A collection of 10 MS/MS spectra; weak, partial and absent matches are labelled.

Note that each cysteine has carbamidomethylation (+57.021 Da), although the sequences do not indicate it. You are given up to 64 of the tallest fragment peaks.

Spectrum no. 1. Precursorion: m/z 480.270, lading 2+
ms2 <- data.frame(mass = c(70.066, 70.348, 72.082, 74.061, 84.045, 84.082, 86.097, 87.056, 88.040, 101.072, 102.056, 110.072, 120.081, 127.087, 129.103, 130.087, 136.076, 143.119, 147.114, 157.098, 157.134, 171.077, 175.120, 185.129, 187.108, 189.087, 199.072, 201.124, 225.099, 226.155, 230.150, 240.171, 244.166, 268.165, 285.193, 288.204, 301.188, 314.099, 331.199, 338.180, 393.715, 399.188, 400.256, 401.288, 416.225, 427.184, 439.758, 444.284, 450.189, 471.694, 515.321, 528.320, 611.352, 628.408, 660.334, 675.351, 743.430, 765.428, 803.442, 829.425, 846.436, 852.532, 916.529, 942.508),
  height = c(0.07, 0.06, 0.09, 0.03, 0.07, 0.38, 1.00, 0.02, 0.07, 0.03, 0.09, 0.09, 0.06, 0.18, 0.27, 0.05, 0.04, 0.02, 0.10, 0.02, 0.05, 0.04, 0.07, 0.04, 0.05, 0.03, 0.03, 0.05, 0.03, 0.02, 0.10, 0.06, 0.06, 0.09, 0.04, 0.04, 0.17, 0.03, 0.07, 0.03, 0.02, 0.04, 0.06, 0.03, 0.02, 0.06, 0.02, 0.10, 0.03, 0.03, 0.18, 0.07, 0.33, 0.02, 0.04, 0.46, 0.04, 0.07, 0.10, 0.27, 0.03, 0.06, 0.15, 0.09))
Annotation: no assignments
Shortlist: not identified

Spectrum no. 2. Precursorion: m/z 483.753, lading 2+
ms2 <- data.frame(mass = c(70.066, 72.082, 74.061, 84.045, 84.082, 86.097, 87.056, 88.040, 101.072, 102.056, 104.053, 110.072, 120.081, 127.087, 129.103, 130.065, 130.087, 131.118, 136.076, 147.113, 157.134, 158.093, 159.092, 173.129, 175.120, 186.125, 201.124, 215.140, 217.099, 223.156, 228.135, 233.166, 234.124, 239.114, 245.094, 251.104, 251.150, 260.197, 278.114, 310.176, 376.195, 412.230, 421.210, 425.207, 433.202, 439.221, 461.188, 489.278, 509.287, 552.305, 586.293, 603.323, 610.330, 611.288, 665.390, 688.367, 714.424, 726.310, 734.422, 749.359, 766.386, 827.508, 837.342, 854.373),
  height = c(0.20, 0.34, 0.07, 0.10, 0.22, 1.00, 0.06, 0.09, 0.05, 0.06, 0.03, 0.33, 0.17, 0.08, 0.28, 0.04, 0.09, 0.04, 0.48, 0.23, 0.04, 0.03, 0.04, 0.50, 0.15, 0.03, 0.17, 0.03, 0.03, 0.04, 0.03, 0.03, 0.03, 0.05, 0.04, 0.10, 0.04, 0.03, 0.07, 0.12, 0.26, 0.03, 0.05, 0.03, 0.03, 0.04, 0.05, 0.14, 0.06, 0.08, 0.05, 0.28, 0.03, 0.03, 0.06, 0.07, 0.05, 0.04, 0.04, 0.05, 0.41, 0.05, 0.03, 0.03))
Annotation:
- y1, 175.120
- y4, 376.195
- y5, 489.278
- y6, 603.323
- y7, 766.386
- b2, 201.124
- y1-17, 158.093
- y6-17, 586.293
- y7-17, 749.359
- a2, 173.129
- int(NL), 228.135
- int(YN), 278.114
- imm L/I, 86.097
- imm N, 87.056
- imm Y, 136.076
Shortlist:
1. SLYNLGGSR [0.90]

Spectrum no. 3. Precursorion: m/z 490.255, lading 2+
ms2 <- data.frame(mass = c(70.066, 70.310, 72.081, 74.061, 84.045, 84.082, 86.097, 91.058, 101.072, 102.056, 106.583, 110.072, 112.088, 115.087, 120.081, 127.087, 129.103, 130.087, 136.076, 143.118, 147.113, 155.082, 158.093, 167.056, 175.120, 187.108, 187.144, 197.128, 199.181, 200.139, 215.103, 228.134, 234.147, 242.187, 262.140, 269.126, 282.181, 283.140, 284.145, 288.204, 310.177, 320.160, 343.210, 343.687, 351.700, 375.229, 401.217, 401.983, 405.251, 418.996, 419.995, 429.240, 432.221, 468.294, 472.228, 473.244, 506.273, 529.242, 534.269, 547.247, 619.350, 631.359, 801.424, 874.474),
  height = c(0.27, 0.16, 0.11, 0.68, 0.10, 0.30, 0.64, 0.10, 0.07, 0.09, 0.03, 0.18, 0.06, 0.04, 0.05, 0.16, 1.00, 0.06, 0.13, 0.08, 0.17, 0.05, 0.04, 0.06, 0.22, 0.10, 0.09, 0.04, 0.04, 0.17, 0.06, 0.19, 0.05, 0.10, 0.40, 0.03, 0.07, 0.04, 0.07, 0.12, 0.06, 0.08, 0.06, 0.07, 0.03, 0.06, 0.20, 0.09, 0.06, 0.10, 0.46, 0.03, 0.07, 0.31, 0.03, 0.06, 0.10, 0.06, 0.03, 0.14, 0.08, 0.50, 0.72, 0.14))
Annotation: no assignments
Shortlist: none found

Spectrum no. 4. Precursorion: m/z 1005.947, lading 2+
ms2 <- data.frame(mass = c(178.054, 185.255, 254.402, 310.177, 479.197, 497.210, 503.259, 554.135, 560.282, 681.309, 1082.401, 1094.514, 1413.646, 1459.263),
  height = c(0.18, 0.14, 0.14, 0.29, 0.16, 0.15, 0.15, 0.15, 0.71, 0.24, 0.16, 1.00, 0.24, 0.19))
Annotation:
- y9, 1094.514
Shortlist:
1. LSCDNEVVMSNTPM[Oxidation]EIR [0.40]
2. LSCDNEVVM[Oxidation]SNTPMEIR [0.20]

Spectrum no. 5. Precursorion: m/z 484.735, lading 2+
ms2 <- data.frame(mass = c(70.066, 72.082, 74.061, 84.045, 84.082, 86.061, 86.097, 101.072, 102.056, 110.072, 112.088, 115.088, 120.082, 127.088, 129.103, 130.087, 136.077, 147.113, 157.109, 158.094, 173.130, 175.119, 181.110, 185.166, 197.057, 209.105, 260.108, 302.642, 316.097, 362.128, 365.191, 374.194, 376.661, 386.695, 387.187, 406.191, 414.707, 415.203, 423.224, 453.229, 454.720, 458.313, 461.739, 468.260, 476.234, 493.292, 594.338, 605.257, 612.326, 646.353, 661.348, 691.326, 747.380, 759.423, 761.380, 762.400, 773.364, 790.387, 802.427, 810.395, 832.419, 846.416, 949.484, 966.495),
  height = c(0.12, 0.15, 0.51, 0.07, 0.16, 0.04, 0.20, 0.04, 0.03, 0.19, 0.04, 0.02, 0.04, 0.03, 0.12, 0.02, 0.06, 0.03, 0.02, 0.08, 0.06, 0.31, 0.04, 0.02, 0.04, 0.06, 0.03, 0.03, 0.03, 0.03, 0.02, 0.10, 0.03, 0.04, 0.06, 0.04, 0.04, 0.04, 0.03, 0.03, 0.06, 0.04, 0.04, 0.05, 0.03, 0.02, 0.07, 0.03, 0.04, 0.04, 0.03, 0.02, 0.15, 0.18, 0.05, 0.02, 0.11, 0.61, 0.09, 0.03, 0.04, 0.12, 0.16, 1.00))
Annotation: no assignments
Shortlist: no reliable match

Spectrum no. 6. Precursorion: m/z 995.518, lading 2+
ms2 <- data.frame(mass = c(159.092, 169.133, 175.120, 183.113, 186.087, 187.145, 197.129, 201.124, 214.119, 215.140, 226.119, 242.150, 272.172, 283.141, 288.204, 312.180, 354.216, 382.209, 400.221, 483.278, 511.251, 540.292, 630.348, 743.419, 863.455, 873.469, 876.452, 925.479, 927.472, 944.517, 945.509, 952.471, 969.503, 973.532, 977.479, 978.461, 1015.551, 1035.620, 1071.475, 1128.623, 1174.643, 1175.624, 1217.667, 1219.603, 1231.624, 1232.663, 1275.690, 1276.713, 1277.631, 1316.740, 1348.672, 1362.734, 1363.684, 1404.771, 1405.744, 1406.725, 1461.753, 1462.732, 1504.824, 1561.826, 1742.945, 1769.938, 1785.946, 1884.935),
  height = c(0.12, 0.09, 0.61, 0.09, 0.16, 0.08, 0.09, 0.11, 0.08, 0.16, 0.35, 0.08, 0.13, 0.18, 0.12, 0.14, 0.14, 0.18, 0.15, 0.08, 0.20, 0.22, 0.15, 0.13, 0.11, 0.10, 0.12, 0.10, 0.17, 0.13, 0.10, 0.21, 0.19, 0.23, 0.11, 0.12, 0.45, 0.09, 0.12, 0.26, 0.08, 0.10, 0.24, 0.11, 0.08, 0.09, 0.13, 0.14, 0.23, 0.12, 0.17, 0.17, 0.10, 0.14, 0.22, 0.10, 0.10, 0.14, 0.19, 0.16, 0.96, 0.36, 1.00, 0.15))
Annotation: no assignments
Shortlist: no reliable match

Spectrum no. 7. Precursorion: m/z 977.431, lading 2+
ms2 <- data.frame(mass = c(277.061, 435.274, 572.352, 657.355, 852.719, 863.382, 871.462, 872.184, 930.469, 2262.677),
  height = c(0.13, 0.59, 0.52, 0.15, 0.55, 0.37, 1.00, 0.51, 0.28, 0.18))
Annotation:
- y7, 871.462
- y14(2+), 863.382
Shortlist:
1. VEEEHACNNGIYLYDK [0.50]

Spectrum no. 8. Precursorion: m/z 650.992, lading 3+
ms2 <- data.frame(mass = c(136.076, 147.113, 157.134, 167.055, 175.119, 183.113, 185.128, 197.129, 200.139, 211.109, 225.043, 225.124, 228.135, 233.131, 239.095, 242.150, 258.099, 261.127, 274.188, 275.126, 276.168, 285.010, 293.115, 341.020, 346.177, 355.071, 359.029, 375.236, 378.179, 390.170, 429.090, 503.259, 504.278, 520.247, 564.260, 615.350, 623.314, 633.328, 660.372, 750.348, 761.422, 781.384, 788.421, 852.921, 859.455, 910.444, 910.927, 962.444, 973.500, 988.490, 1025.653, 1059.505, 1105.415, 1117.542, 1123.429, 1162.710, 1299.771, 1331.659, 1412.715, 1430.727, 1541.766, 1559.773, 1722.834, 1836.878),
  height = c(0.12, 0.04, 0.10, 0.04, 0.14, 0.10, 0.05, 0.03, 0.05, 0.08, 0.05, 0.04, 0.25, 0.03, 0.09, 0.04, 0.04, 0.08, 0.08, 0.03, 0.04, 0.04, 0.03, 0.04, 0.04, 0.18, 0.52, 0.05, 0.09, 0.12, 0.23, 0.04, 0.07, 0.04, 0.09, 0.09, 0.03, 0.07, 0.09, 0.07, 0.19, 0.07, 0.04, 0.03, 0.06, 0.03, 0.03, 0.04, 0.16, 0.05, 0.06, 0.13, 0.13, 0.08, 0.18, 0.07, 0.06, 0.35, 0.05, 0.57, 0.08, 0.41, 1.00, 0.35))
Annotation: no assignments
Shortlist: unassigned

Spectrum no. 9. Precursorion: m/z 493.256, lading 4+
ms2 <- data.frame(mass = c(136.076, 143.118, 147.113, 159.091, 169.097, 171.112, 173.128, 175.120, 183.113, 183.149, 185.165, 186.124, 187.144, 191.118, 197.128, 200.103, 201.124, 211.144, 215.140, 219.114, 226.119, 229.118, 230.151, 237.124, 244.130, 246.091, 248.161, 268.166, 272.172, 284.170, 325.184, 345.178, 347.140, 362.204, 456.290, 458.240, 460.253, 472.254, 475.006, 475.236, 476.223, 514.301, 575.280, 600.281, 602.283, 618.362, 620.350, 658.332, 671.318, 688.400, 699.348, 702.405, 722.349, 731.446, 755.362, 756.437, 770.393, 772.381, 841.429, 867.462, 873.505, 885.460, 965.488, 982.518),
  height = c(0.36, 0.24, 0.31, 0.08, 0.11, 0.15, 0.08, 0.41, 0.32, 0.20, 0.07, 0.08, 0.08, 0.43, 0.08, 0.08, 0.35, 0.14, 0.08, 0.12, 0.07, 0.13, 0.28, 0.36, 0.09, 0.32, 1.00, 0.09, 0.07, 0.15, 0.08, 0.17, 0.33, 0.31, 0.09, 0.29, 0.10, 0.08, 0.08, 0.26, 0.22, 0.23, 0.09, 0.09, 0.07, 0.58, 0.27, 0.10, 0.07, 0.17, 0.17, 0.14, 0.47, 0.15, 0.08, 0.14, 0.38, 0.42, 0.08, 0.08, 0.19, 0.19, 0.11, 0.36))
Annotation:
- y1, 147.113
- y2, 284.170
- y5, 658.332
- y6, 772.381
- y7, 885.460
- y8, 982.518
- b2, 219.114
- y6-17, 755.362
- y7-18, 867.462
- y8-17, 965.488
- a2, 191.118
Shortlist:
1. FAGMDKPAVAPLNCTIHK [0.90]

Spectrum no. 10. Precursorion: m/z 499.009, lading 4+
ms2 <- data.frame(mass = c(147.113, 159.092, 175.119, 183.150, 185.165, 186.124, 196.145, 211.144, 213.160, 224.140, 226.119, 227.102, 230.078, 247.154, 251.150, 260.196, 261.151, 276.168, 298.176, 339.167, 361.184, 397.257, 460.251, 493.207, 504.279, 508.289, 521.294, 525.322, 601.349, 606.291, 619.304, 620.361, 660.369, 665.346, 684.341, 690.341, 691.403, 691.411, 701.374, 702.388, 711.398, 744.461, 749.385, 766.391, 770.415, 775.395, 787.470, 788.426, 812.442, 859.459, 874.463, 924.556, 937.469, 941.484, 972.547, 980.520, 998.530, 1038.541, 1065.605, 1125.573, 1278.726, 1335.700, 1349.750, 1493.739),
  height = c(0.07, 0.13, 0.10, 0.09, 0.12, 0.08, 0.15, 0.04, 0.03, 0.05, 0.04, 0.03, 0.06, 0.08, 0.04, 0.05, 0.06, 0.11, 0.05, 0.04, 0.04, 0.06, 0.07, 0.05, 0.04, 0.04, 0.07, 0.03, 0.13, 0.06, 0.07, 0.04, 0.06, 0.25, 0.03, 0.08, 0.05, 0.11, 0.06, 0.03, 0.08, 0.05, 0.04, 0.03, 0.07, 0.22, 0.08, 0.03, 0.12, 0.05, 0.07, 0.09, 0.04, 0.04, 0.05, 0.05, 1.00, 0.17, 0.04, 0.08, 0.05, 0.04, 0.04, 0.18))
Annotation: no assignments
Shortlist: none found

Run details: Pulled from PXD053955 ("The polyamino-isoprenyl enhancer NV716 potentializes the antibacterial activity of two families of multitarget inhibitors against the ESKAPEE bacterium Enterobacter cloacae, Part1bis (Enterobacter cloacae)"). Origin (species): Enterobacter cloacae. Enzyme used for proteolysis: trypsin. The spectra were recorded on Q Exactive Plus. Fragments with a clear isotope pattern were recalculated as singly charged ions.